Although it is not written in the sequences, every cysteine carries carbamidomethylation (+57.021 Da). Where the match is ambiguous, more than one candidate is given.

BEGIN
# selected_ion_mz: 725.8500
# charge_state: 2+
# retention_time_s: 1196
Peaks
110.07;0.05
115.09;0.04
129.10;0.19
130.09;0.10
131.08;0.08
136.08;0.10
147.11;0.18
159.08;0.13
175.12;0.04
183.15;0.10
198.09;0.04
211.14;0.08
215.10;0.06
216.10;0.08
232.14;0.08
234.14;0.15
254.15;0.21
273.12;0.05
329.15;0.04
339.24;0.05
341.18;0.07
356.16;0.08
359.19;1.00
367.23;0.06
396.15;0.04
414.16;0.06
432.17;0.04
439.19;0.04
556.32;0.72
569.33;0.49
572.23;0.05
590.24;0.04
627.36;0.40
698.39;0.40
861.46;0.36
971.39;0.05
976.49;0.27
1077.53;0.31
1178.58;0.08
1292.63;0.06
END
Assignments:
y1	175.12
y2	232.14
Y immonium	136.08
ID: [Carbamyl]-DGGTTDYAAPVKGR
Probability correct: 0.45
Close rivals: TSASFSENFYGLK, 0.15
Measured neutral mass: 1449.685 Da

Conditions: Sample: Homo sapiens. Experimental condition: material: blood plasma; clinical group: obesity; extract: undepleted plasma digest. The spectra were recorded with HCD fragmentation.